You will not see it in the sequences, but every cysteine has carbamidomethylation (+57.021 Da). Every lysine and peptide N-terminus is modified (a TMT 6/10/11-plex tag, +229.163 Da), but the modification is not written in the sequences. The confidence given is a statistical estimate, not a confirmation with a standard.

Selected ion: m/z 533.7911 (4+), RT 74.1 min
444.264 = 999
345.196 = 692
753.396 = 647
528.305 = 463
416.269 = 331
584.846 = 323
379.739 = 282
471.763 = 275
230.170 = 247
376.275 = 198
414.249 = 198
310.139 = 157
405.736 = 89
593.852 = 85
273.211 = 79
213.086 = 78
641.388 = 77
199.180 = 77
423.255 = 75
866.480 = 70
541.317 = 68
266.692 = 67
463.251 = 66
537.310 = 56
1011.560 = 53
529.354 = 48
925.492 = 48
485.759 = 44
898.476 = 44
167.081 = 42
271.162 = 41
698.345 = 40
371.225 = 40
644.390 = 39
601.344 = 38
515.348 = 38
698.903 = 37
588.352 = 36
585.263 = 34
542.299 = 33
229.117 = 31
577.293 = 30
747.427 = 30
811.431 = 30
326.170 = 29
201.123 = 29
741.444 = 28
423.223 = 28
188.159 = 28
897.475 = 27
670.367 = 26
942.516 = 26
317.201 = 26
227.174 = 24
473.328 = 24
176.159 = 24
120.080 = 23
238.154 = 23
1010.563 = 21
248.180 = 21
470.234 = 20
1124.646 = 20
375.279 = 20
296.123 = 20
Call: DVPPDILLDS(ph)PERK, probability 99%
Molecular formula: C86[13C]8H157N20[15N]2O31P; Mass error: +1.0 ppm; Intensity explained: 82%; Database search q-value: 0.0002; Taxon: Homo sapiens; Observed mass: 2131.135 Da
Assigned peaks: b2 444.264; b1 345.196; b5 753.396; y7-H3PO4^2 528.305; a2 416.269; y8-H3PO4^2 584.846; y4^2 379.739; y6-H3PO4^2 471.763; whole tag 230.170; y1 376.275; y5-H3PO4^2 414.249; internal-PPD 310.139; internal-PD 213.086; y9-H3PO4^2 641.388; internal-IL-CO 199.180; b6 866.480; b3 541.317; y2^2 266.692; y4-NH3^2 371.225; y3-NH3 644.390; y2-NH3 515.348; y10-H3PO4^2 698.903; internal-DI 229.117; y7^2 577.293; y11-H3PO4^2 747.427; internal-PDI 326.170; internal-DI-CO 201.123; y4-NH3 741.444; internal-PPDI 423.223; y6-H3PO4 942.516; a1 317.201; internal-IL 227.174

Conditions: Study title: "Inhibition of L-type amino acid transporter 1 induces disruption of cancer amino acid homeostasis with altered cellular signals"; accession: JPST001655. The biological source of the sample is Homo sapiens. Conditions of this sample: material: biliary tract cancer cells; strain: KKU-213; time: 30 min; extract: Fe(III)-IMAC phosphopeptide enrichment. The protease here was trypsin. Measured on Q Exactive.